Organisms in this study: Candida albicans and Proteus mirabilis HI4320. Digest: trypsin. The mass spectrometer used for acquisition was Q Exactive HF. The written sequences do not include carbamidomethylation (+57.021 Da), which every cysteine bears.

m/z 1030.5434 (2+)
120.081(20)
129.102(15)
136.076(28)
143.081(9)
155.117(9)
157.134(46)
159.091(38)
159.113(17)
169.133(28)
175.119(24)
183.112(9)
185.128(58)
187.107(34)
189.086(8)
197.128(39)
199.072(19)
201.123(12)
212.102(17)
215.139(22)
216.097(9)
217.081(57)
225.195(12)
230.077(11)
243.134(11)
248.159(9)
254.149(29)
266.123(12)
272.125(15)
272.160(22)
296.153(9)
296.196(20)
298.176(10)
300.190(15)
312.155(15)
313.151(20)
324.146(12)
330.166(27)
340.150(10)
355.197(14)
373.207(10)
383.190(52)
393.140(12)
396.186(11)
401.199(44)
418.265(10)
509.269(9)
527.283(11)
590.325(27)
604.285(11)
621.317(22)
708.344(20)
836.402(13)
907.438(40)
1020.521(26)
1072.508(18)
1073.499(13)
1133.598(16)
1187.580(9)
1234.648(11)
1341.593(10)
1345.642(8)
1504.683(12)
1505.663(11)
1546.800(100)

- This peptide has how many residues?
  It has 18 residues.

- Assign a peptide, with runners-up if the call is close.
  1) AISEIPNTTLIAQSPWYR (99%)

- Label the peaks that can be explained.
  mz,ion
175.119,y1
621.317,y4
708.344,y5
836.402,y6
907.438,y7
1020.521,y8
1133.598,y9
1234.648,y10
1546.800,y13
185.128,b2
272.160,b3
401.199,b4
604.285,y4-NH3
254.149,b3-H2O
383.190,b4-H2O
157.134,a2
373.207,a4
183.112,internal IS-H2O
189.086,internal SE-CO
197.128,internal TL-H2O
199.072,internal SE-H2O
201.123,internal IS
212.102,internal PN
215.139,internal TL
216.097,internal NT
217.081,internal SE
243.134,internal EI
312.155,internal ISE-H2O
313.151,internal PNT
330.166,internal ISE
527.283,internal PNTTL
136.076,Y immonium
159.091,W immonium

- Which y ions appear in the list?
  y1, y4, y5, y6, y7, y8, y9, y10 and y13.